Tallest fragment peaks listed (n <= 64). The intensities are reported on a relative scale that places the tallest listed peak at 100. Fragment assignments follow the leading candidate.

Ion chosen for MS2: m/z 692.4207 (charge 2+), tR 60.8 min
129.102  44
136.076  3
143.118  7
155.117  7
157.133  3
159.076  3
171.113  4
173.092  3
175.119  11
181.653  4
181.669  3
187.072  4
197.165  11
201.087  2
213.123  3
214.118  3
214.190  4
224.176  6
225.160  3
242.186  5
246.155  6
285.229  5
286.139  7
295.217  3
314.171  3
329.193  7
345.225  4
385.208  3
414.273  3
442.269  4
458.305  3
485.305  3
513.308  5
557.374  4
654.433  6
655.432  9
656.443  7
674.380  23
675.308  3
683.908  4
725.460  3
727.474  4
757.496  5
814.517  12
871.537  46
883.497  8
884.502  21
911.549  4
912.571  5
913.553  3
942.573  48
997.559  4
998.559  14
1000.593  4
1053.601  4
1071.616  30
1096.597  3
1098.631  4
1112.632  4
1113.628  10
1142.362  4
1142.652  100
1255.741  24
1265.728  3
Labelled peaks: 143.12 is internal VA-CO, 159.08 is internal GT, 171.11 is internal VA, 173.09 is internal AE-CO, 175.12 is y1, 201.09 is internal AE, 214.19 is a2, 224.18 is b2-H2O, 225.16 is b2-NH3, 242.19 is b2, 246.16 is y2, 285.23 is a3, 295.22 is b3-H2O, 314.17 is b7^2, 345.23 is y3, 385.21 is internal IAEA, 414.27 is a4, 442.27 is b4, 458.31 is y4, 485.31 is a5, 513.31 is b5, 557.37 is y5, 656.44 is y6, 683.91 is p-NH3^2, 757.50 is y7, 814.52 is y8, 871.54 is y9, 942.57 is y10, 1053.60 is y11-H2O, 1071.62 is y11, 1142.65 is y12, 1255.74 is y13
Interpretation: KIAEAGGTVVLVAR (99%)
Modifications: none; Monoisotopic mass: 1382.8245 Da; Bonds covered: 13 of 13; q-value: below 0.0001; Source protein: Uncharacterized oxidoreductase Rv1543 (Rv1543, P9WGS1); Protein's organism: Mycobacterium tuberculosis; Neutral mass: 1382.827 Da; Order not shown by the fragments: none

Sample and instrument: Sampled organism(s): Mycobacterium tuberculosis H37Rv. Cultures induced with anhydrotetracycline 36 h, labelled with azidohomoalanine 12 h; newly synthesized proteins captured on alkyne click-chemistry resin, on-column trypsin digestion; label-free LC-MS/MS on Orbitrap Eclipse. The sample was digested using trypsin. Instrument: Orbitrap Eclipse.